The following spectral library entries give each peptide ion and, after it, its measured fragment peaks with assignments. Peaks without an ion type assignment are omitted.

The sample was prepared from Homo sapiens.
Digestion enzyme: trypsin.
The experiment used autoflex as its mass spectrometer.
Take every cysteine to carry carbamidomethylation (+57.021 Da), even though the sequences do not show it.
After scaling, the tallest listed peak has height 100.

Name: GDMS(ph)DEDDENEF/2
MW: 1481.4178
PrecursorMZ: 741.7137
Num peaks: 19
277.117 60 y2-18
409.168 23 y3
488.142 42 b5-98
586.120 28 b5
617.186 97 b6-98
636.214 29 y5-17
715.167 27 b6
732.208 44 b7-98
751.241 20 y6-17
830.196 22 b7
847.241 72 b8-98
945.219 51 b8
976.277 100 b9-98
1074.263 55 b9
1090.323 83 b10-98
1188.291 19 b10
1189.305 20 b10+i
1219.372 38 b11-98
1317.343 44 b11
Probability: 99%

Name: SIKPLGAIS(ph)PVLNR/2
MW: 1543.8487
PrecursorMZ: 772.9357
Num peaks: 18
329.218 15 b3
339.201 18 internal PLGA
426.274 10 b4
559.831 32 y11-98^2
598.366 44 y5
608.823 85 y11^2
623.883 58 y12-98^2
649.399 18 b7-18
664.364 10 y12-17^2
667.389 13 y6-98
672.864 50 y12^2
723.942 56 prec-98^2
724.444 68 prec-98^2+i
851.505 15 y8-98
908.537 27 y9-98
1006.515 23 y9
1118.655 86 y11-98
1216.648 100 y11
Probability: 99%